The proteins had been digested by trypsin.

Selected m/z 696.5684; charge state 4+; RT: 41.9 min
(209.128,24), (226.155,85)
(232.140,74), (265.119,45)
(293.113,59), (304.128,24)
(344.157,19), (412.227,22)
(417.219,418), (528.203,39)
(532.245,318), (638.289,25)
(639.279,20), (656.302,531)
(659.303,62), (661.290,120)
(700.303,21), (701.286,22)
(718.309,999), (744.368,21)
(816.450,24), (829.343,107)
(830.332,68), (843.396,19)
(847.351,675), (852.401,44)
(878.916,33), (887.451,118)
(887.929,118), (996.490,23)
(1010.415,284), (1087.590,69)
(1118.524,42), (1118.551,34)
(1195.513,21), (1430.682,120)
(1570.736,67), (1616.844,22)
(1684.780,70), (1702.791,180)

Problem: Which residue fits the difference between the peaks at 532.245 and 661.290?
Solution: A residue mass of 129.043, that of glutamate (E), matches the observed gap of 129.045.

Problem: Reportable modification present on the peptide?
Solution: No, there is none to report.

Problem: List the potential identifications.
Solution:
1. KPWEDPKDYSALGTNAYEGEDGQGR, probability 99%

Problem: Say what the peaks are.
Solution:
209.128  b2-NH3
226.155  b2
232.140  y2
265.119  int. YE-CO
293.113  int. YE
344.157  int. GTNA
412.227  b3
417.219  y4
532.245  y5
638.289  b5-H2O
639.279  b5-NH3
656.302  b5
659.303  b11++
661.290  y6
700.303  y7-H2O
701.286  y7-NH3
718.309  y7
744.368  b13++
829.343  y8-H2O
830.332  y8-NH3
843.396  b15-NH3++
847.351  y8
878.916  b16-NH3++
996.490  b8
1010.415  y9
1195.513  y11
1430.682  b12
1570.736  b14-H2O
1684.780  b15-H2O
1702.791  b15

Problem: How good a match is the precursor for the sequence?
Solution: Theory gives m/z 696.5690; the error is then -0.9 ppm.

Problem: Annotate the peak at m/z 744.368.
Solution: The identity of the m/z 744.368 peak is b13++: the first 13 residues (KPWEDPKDYSALG), charge 2+.

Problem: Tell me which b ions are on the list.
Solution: b2, b3, b5, b8, b11, b12, b13 and b15.

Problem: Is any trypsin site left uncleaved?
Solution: The number of missed sites is 1: after K7.